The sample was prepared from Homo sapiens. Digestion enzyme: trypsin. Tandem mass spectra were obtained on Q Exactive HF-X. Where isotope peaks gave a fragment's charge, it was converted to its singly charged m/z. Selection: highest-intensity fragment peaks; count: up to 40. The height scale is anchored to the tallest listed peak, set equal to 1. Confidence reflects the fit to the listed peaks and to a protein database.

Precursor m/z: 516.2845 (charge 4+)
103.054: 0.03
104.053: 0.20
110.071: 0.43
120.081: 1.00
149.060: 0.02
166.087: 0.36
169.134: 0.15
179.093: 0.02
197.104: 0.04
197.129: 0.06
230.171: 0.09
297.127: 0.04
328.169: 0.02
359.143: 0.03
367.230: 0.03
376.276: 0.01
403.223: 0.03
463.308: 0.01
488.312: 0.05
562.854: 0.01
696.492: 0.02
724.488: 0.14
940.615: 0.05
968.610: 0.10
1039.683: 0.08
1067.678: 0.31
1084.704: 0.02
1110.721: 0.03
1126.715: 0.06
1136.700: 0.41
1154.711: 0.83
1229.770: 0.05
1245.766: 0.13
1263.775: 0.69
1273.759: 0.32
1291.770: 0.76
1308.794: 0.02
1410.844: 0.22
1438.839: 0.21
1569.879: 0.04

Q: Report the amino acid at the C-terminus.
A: F = phenylalanine.

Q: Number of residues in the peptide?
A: Peptide length = 13 residues.

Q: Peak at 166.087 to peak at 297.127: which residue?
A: A gap of 131.040 fits methionine (M), residue mass 131.040.

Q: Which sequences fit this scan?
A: (tmt)-HK(tmt)PFVSHFMPVMF 0.99

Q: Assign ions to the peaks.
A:
  104.05 immonium M
  110.07 immonium H
  120.08 immonium F
  166.09 y1
  169.13 int PV-28
  197.13 int PV
  230.17 tag ion
  297.13 y2
  328.17 int MPV
  367.23 b1
  696.49 a2
  724.49 b2
  940.62 a4
  968.61 b4
  1039.68 a5
  1067.68 b5
  1126.72 a6
  1136.70 b6-18
  1154.71 b6
  1263.78 a7
  1273.76 b7-18
  1291.77 b7
  1410.84 a8
  1438.84 b8
  1569.88 b9

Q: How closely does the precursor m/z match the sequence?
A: A theoretical m/z of 516.2847 puts the error at -0.4 ppm.

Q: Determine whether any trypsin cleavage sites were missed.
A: No missed sites.

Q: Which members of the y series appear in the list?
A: y1 and y2.

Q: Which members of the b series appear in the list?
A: b1, b2, b4, b5, b6, b7, b8 and b9.